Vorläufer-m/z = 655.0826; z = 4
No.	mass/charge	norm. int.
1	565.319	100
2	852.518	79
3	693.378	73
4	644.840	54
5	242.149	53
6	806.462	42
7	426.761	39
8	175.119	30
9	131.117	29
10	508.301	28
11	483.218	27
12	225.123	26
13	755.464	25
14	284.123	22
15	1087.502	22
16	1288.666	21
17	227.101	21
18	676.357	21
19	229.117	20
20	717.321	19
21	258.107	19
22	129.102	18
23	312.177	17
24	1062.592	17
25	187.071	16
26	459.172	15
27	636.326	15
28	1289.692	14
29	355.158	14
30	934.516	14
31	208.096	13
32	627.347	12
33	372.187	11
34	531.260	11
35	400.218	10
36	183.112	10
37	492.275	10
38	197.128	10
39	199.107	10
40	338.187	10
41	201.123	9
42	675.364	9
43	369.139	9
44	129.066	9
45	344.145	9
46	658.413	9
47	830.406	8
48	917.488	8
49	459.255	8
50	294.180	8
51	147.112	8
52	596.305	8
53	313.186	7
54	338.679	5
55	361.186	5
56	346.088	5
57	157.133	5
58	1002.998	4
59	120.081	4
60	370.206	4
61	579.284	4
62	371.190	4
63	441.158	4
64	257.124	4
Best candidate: IQAGEIGEMKDGVPEGAQLQGPVHR at M+1
ID confidence: 90%
Runners-up: n/a
Molecular formula: C111H182N34O37S | Matched intensity: 60% | Species: Homo sapiens | Observed mass: 2616.301 Da (M+1 peak) | Residues the ladder does not order: I1-Q2, E5-I6, G7-V13, P14-A17, P22-V23
Explained peaks: 129.066 is int(AG), 175.119 is y1, 187.071 is int(GE), 197.128 is int(VP), 199.107 is int(PE-CO), 225.123 is b2-NH3, 227.101 is int(PE), 242.149 is b2, 257.124 is int(QAG), 258.107 is int(AGE), 284.123 is int(PEG), 312.177 is y2, 313.186 is b3, 338.679 is y6-NH3 2+, 355.158 is int(PEGA), 370.206 is b4, 371.190 is int(AGEI), 400.218 is int(KDGV), 459.255 is y8-NH3 2+, 483.218 is int(PEGAQ), 508.301 is y4, 565.319 is y5, 596.305 is int(PEGAQL), 636.326 is y12-NH3 2+, 644.840 is y12 2+, 676.357 is y6-NH3, 693.378 is y6, 806.462 is y7, 917.488 is y8-NH3, 934.516 is y8, 1002.998 is y19 2+, 1288.666 is y12

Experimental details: Sample origin: Homo sapiens. The digesting enzyme was trypsin. Fragmentation was carried out by HCD.